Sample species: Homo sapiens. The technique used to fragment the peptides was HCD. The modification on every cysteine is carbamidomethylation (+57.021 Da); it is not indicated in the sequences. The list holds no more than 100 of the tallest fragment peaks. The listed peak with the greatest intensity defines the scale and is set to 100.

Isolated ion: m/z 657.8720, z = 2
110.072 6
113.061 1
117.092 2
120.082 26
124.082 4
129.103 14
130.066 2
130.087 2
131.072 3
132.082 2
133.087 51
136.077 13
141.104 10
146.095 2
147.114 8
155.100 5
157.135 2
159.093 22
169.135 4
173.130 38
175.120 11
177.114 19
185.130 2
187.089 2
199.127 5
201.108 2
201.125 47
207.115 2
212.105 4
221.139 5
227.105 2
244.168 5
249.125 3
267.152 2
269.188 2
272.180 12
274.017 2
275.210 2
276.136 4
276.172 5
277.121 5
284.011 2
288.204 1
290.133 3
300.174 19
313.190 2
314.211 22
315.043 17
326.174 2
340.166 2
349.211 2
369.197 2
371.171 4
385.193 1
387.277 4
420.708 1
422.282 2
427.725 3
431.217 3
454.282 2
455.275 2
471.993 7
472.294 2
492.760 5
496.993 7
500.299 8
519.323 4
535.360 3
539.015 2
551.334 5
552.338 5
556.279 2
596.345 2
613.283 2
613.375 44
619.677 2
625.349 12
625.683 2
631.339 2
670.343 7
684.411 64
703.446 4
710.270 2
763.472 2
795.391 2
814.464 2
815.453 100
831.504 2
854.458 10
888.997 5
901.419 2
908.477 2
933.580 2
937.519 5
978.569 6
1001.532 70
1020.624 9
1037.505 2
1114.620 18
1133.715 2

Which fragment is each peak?
159.093 -> imm. W, 173.130 -> a2, 175.120 -> y1, 201.125 -> b2, 227.105 -> int PE, 272.180 -> int LW-CO, 288.204 -> y2, 300.174 -> int LW, 314.211 -> b3, 326.174 -> int PEV, 387.277 -> y3, 431.217 -> int LWM, 472.294 -> a4, 492.760 -> y8-NH3^2, 500.299 -> b4, 596.345 -> y5-NH3, 613.375 -> y5, 631.339 -> b5, 684.411 -> y6, 815.453 -> y7, 1001.532 -> y8, 1114.620 -> y9

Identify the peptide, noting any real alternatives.
SILWMAPEVIR, 99%

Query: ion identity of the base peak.
Peak m/z 815.453 -> y7: the last 7 residues (MAPEVIR), charge 1+.